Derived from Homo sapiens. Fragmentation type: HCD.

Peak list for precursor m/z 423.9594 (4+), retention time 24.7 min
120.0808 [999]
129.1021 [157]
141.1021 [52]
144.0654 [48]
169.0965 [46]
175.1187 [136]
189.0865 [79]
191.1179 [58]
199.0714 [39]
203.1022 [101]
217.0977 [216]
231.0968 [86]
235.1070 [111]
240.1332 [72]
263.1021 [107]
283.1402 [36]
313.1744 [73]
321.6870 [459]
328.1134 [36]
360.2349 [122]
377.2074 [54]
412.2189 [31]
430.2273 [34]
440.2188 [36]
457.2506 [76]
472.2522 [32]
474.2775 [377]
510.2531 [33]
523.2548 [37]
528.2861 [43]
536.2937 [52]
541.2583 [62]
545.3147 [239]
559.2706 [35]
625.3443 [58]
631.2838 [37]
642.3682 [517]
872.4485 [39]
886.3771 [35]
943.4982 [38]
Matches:
1. FDTEEKATEPANGKR, probability 99%
Formula: C71H113N21O27; Intensity explained: 79%; Bonds covered: 8 of 14; Precursor neutral mass: 1691.808 Da; Stretches of unproven order: F1-D2, T3-E5, A7-E9, G13-K14
Peaks accounted for: immonium F 120.0808 | int(PA-CO) 141.1021 | int(PA) 169.0965 | y1 175.1187 | int(TE-CO) 203.1022 | int(TE) 231.0968 | a2 235.1070 | b2 263.1021 | int(PAN) 283.1402 | y6-NH3++ 313.1744 | y6++ 321.6870 | y3 360.2349 | y7-H2O++ 377.2074 | int(EKAT) 430.2273 | y4-NH3 457.2506 | y9++ 472.2522 | y4 474.2775 | y5-NH3 528.2861 | y10++ 536.2937 | y5 545.3147 | y6-NH3 625.3443 | y6 642.3682 | y9 943.4982